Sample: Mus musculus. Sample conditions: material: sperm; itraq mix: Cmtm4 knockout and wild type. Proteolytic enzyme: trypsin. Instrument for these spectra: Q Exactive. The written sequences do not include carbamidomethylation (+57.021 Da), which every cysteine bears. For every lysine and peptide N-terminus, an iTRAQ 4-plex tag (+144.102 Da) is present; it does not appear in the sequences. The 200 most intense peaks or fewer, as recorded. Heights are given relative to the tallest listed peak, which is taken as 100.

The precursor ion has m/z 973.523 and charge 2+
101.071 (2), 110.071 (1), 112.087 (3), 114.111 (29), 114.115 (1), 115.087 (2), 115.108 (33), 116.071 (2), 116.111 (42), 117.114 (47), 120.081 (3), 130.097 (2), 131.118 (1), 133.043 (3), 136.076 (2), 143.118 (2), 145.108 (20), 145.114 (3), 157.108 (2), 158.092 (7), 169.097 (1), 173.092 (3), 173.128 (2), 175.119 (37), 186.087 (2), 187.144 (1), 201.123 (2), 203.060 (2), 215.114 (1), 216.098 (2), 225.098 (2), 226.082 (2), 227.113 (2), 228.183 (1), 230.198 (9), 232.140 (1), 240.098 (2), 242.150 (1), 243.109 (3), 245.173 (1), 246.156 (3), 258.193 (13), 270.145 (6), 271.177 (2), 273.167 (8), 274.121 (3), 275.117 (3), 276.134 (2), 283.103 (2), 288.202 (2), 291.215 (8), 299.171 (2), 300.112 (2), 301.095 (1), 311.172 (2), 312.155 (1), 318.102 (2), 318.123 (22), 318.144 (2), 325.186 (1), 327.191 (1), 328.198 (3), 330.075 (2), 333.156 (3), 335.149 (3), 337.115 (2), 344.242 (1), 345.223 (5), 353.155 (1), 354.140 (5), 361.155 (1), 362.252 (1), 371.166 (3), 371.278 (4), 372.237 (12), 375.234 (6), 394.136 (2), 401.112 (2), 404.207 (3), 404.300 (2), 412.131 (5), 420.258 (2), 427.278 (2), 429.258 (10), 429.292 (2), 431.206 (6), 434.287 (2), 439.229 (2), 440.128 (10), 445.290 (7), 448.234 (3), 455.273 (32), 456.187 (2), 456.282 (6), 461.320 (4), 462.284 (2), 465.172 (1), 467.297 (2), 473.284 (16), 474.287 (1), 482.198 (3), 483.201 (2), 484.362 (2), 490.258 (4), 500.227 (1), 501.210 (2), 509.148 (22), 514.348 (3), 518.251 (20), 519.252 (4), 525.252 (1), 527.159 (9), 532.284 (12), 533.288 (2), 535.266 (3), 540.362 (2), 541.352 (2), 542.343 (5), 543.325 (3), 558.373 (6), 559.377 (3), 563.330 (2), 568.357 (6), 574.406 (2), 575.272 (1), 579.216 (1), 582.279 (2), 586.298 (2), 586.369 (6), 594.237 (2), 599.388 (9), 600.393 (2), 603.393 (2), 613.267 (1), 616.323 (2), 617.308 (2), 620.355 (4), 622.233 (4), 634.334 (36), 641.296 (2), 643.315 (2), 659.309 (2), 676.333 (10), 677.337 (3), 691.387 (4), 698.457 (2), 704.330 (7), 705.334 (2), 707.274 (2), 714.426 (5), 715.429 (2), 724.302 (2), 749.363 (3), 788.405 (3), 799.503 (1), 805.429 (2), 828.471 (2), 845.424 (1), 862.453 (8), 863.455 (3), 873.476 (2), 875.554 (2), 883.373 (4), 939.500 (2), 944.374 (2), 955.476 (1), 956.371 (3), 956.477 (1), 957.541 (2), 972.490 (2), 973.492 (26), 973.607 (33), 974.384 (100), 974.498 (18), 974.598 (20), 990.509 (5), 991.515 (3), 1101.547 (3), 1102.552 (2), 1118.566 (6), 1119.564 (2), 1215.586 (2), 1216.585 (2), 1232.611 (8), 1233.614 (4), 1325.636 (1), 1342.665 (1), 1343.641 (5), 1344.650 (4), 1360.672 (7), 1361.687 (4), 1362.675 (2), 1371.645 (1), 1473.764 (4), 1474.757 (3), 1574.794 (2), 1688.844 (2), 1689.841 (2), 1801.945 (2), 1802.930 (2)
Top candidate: LNTLQNQQGNAFQGLR 0.99
Explained intensity: 42%
Bond coverage: 15 of 15
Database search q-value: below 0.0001
Source protein: Cilia- and flagella-associated protein 44 (Cfap44, E9Q5M6)
Position in protein: 1773-1788
Taxon: Mus musculus
Observed mass: 1945.031 Da
Annotation: y1 (175.119), y2 (288.202), y3 (345.223), y5 (620.355), y6 (691.387), y7 (805.429), y8 (862.453), y9 (990.509), y10 (1118.566), y11 (1232.611), y12 (1360.672), y14 (1574.794), y15 (1688.844), b1 (258.193), b2 (372.237), b3 (473.284), b4 (586.369), b5 (714.426), b6 (828.471), b12 (1473.764), y1-18 (157.108), y1-17 (158.092), y2-17 (271.177), y3-17 (328.198), y7-17 (788.405), y8-17 (845.424), y10-17 (1101.547), y11-17 (1215.586), y12-17 (1343.641), b3-18 (455.273), b4-18 (568.357), b7-17 (939.500), a1 (230.198), a2 (344.242), a3 (445.290), a4 (558.373), int. GNA (243.109), int. QGL (299.171), int. NAF (333.156), int. QNQ (371.166), immonium Q (101.071), immonium R-17 (112.087), immonium F (120.081), whole tag (145.108), reporter (114.111), reporter (114.115), reporter (115.108), reporter (116.111), reporter (117.114), b3 M+1 (474.287), a4 M+1 (559.377), b5 M+1 (715.429), y8 M+1 (863.455), y9 M+1 (991.515), y10-17 M+1 (1102.552), y10 M+1 (1119.564), y11-17 M+1 (1216.585), y11 M+1 (1233.614), y12-17 M+1 (1344.650), y12 M+1 (1361.687), b12 M+1 (1474.757), y15 M+1 (1689.841)